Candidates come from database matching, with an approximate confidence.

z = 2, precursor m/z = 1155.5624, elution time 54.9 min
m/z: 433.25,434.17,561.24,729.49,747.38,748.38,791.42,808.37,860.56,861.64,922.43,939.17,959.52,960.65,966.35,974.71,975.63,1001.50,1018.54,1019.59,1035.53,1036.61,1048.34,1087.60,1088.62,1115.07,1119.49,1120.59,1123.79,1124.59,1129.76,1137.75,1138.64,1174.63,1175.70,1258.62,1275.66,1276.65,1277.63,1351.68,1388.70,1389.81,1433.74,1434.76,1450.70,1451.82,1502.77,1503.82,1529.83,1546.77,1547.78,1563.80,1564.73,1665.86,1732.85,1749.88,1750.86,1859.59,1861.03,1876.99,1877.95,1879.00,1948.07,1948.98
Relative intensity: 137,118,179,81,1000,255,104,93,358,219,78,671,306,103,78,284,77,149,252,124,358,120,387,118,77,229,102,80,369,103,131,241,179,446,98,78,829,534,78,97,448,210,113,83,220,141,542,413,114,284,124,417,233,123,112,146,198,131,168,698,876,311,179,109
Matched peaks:
y4: 433.25
y5 +Q: 561.24
y6 +W: 747.38
y7 +I: 860.56
y8 +V: 959.52
y9 +Q: 1087.60
y10 +S: 1174.63
y11 +T: 1275.66
y12 +I: 1388.70
y13 +N: 1502.77
y14 +Y: 1665.86
y16 +PN: 1876.99
y16^2: 939.17
y17 +A: 1948.07
y17^2: 974.71
y18^2 +M[Oxidation]: 1048.34
b4: 434.17
b7 +PNY: 808.37
b8 +N: 922.43
b9 +I: 1035.53
b12 +TSQ: 1351.68
b13 +V: 1450.70
b14 +I: 1563.80
b15 +W: 1749.88
b16 +Q: 1877.95
y6-H2O: 729.49
y11-NH3: 1258.62
b7-NH3: 791.42
b9-NH3: 1018.54
b10-NH3: 1119.49
b13-NH3: 1433.74
b14-NH3: 1546.77
b15-NH3: 1732.85
y6 M+1: 748.38
y7 M+1: 861.64
y8 M+1: 960.65
b9-NH3 M+1: 1019.59
b9 M+1: 1036.61
y9 M+1: 1088.62
b10-NH3 M+1: 1120.59
y10 M+1: 1175.70
y11 M+1: 1276.65
y12 M+1: 1389.81
b13-NH3 M+1: 1434.76
b13 M+1: 1451.82
y13 M+1: 1503.82
b14-NH3 M+1: 1547.78
b14 M+1: 1564.73
b16 M+1: 1879.00
y17 M+1: 1948.98
Top candidate: TNM[Oxidation]APNYNITSQVIWQTANK
Confidence: secure
Chemical formula: C100H156N28O33S
Backbone bonds with an ion: 14 of 19
Measured neutral mass: 2309.110 Da
Order taken from the database: T1-N2, P5-N6, T17-K20

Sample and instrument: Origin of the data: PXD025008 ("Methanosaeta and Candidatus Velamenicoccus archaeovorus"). Conditions of this sample: run type: fraction series; organism: Methanosaeta and Candidatus Velamenicoccus archaeovorus (enrichment culture); material: cells; medium: methanogenic medium with limonene as carbon source; extract: 10 000 S pellet (10kS cells); fraction: gel slice 01. enzyme=trypsin. Spectra were acquired by CID fragmentation; the instrument was LTQ Orbitrap Velos. Expect fragment mass errors of up to 0.5 m/z.